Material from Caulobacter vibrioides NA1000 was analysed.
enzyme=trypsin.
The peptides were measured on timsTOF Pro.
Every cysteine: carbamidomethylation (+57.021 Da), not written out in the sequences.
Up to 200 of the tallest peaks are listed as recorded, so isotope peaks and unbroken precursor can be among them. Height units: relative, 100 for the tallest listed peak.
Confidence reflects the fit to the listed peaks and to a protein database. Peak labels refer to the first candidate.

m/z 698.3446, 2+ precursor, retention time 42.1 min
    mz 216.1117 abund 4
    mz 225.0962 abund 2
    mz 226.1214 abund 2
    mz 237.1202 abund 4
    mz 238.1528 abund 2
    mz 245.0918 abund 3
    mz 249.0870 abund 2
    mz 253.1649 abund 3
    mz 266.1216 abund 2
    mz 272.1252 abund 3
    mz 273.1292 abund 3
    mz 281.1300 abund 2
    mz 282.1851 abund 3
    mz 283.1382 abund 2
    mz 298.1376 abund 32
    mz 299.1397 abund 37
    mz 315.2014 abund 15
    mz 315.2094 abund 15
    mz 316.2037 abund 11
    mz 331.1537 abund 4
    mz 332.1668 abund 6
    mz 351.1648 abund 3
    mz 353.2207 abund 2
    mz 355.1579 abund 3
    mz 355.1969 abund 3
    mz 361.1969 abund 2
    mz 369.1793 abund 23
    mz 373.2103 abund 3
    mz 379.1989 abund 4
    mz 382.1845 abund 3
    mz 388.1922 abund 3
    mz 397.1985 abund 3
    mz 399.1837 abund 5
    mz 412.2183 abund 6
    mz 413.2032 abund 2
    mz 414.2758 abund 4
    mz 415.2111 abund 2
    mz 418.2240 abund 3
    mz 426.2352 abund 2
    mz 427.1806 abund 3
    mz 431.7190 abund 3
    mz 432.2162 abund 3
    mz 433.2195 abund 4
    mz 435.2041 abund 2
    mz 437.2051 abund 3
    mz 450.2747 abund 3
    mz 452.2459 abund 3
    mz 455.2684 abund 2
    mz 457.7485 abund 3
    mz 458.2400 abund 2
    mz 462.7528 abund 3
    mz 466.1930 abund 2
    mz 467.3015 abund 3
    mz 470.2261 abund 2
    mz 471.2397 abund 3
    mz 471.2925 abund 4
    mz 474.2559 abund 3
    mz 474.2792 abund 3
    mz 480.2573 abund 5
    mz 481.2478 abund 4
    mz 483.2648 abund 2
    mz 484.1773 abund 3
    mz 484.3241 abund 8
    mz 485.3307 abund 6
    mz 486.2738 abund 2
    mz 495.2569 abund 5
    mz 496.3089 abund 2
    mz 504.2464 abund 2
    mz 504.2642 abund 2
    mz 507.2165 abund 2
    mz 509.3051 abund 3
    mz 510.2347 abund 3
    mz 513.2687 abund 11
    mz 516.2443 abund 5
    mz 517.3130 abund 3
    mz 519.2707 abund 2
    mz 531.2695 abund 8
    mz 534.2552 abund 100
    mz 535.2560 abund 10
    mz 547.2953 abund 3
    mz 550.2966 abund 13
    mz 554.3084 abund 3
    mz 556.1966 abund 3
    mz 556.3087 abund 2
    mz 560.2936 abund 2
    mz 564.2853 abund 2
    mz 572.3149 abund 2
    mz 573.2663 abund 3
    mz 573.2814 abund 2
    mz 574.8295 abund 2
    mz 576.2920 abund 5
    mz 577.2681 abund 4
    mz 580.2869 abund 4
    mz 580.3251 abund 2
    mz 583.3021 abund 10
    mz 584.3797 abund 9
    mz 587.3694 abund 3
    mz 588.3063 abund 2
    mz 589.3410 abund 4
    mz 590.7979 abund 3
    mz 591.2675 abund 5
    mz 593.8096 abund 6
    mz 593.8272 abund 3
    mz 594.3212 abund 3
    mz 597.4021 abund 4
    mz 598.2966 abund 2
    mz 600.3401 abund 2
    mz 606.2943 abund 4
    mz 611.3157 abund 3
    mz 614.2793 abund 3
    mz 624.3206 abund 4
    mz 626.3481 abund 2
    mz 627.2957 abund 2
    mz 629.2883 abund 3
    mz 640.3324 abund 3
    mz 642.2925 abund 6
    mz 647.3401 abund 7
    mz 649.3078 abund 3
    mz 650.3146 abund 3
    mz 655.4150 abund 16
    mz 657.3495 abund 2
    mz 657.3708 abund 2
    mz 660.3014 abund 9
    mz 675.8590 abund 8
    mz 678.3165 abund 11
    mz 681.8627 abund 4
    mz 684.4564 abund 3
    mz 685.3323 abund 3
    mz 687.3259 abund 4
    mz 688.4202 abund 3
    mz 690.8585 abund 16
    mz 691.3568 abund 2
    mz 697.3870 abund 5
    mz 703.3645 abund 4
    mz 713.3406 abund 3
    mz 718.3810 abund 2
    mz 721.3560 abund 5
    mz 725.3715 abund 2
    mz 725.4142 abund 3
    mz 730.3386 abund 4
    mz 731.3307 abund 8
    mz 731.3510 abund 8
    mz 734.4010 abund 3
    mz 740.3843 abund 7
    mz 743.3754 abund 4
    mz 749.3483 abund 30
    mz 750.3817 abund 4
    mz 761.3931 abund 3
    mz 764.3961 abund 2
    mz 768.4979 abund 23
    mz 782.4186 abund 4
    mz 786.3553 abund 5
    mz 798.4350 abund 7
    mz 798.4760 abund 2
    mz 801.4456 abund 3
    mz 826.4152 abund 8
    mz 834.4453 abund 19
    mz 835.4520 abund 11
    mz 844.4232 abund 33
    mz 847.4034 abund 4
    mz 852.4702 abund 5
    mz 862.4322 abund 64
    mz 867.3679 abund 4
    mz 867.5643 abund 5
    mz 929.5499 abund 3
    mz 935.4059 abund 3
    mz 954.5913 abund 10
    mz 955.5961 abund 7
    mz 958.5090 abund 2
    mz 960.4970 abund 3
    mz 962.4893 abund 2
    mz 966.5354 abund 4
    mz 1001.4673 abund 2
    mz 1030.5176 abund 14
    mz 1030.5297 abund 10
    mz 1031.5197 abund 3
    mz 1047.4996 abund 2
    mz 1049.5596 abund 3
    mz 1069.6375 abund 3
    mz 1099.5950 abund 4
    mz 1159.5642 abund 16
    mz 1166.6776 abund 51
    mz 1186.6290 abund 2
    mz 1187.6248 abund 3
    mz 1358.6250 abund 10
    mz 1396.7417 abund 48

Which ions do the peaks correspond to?
534.26 = y5, 862.43 = b9, 299.14 = b4-H2O, 844.42 = b9-H2O, 298.14 = internal PAE, 749.35 = b8, 369.18 = internal PAEA, 1159.56 = b12, 678.32 = b7, 513.27 = b6-H2O, 1030.53 = b11, 535.26 = y5 iso1, 660.30 = b7-H2O, 531.27 = b6, 731.33 = b8-H2O, 647.34 = y6, 798.44 = b9-CH4SO, 516.24 = y5-H2O, 721.36 = a8, 847.40 = y8-H2O, 237.12 = y2, 272.13 = internal AEA, 960.50 = y9-H2O, 373.21 = internal SATL, 437.21 = y4, 650.31 = a7, 353.22 = internal ALPA, 718.38 = y7

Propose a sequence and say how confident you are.
TGSATLM[Oxidation]ALPAEAF - near certain, 98%
Probably co-isolated: DLPDSVLAIGVPAK (2+, m/z 697.90): 315.20 = y3, 471.29 = y5, 584.38 = y6, 627.30 = b6, 655.42 = y7, 740.38 = b7, 768.50 = y8, 867.56 = y9, 954.59 = y10, 1166.68 = y12